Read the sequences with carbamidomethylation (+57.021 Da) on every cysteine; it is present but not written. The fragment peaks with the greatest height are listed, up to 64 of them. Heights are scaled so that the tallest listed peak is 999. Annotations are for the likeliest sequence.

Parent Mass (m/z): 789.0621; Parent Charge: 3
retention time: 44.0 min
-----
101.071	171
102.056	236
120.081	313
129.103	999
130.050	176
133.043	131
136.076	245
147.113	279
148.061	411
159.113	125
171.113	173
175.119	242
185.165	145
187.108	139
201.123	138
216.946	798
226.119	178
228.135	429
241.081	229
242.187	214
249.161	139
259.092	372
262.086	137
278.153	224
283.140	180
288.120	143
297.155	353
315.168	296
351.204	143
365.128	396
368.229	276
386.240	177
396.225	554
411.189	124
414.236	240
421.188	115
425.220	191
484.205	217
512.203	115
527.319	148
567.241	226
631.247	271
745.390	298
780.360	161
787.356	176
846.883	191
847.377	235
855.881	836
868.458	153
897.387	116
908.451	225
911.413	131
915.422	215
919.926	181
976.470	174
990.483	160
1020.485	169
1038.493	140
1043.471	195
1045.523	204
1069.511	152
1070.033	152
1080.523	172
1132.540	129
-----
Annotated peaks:
855.881 y14(2+)
396.225 b5-H2O
228.135 b3
148.061 y1
259.092 y2-H2O
297.155 b4-H2O
315.168 b4
368.229 b8-NH3(2+)
631.247 y5
414.236 b5
102.056 imm(E)
847.377 y14-NH3(2+)
484.205 internal PQEE
915.422 y7
1043.471 y8
846.883 y14-H2O(2+)
919.926 y15(2+)
386.240 a5
130.050 y1-H2O
787.356 y6
976.470 y16(2+)
101.071 imm(Q)
1069.511 y18(2+)
527.319 b6
911.413 y15-NH3(2+)
411.189 internal PPTD
Likeliest peptide: GGLSVIKPPTDEQQQRPQEEE (very high)
Modifications: none
Molecular formula: C99H161N29O38
Calculated monoisotopic mass: 2364.1557 Da
Precursor mass error: +3.7 ppm
Intensity explained: 45%
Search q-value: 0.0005
Termini: one end was not made by the enzyme
Order taken from the database: G1-L3, P8-Q13, P17-E20

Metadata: The proteins underwent trypsin digestion. Dissociation method: HCD.